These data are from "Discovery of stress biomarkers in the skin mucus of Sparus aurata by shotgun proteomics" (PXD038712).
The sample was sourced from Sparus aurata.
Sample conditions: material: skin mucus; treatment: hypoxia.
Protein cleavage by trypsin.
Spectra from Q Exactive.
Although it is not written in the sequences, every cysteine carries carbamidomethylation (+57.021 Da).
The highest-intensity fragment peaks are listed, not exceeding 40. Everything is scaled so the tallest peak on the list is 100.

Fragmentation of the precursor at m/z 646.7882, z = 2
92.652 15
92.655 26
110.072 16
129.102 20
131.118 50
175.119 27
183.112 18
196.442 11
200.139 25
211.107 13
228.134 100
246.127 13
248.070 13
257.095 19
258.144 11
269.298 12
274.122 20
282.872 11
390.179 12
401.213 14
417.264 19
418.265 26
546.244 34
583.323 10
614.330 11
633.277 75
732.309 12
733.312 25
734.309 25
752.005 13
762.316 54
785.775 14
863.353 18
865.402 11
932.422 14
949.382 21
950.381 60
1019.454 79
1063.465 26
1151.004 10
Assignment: LCSGLESPNCR
Certainty: 99%
Share of listed intensity explained: 33%
Bonds covered: 6 of 10
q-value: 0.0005
Residues the ladder does not order: L1-C2, G4-L5, P8-C10
Matched peaks: 175.119 = y1, 246.127 = a2, 258.144 = SGL internal, 274.122 = b2, 546.244 = y4, 633.277 = y5, 762.316 = y6, 932.422 = y8, 1019.454 = y9